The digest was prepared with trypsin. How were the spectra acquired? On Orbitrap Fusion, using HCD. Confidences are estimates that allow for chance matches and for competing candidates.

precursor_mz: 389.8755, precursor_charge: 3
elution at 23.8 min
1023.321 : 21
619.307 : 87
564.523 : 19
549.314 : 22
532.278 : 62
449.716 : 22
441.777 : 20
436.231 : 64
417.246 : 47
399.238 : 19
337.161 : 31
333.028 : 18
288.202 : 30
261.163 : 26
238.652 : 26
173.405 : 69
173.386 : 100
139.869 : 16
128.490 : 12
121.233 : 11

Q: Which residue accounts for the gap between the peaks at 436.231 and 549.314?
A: The match is leucine or isoleucine (L/I): gap 113.083, residue mass 113.084.

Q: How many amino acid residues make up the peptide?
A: Peptide length = 11 residues.

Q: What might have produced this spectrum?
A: AAHGVLSDQ(+0.98)IR (confident, 99%)

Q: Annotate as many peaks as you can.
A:
y5	619.307
b5	436.231
y4	532.278
y3	417.246
b4	337.161
y2	288.202
b6	549.314
y3-H2O	399.238